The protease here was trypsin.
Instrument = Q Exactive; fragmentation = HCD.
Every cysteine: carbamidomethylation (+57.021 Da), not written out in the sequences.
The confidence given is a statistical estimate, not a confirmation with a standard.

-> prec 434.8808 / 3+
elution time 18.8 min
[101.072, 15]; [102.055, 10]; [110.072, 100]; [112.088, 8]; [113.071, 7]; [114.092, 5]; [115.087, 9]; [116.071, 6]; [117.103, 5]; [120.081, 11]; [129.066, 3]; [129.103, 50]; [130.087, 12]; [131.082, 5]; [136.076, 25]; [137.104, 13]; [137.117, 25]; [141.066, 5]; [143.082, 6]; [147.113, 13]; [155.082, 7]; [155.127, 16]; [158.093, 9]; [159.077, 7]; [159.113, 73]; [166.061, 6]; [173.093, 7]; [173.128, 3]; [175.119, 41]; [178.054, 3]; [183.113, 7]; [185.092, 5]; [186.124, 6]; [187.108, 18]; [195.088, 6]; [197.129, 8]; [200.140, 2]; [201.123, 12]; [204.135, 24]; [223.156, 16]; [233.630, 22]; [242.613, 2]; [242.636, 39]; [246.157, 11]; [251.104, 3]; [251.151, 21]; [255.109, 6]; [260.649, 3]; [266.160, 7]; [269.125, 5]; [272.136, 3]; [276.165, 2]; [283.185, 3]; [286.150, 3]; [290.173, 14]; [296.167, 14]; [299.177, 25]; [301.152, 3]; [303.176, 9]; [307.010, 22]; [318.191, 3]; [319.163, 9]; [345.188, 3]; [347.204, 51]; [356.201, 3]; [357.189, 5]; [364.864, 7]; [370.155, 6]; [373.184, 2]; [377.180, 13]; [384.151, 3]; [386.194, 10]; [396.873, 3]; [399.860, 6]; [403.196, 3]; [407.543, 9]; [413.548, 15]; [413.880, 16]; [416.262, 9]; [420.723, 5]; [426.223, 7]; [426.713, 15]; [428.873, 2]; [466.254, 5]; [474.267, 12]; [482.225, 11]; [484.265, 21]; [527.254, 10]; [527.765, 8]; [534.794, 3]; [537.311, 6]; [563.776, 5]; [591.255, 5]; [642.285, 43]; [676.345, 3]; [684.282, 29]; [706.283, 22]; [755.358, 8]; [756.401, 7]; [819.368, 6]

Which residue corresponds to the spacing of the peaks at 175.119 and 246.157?
They sit 71.038 apart, and that matches alanine (A) (residue mass 71.037).

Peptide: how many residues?
Residues: 11.

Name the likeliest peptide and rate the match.
DRTM(+15.99)ADLHTAR (near certain, 99%)

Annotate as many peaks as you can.
110.07	imm H
112.09	imm R-NH3
158.09	y1-NH3
175.12	y1
233.63	y4-H2O++
242.64	y4++
246.16	y2
255.11	b2-NH3
272.14	b2
290.17	y5-H2O++
299.18	y5++
345.19	a3
347.20	y3
373.18	b3
413.55	prec-CH4SO+++
413.88	prec-CH4SO+++ isotope
428.87	prec-H2O+++
466.25	y4-H2O
484.27	y4
527.25	b5-CH4SO
591.26	b5
642.29	b6-CH4SO
706.28	b6
819.37	b7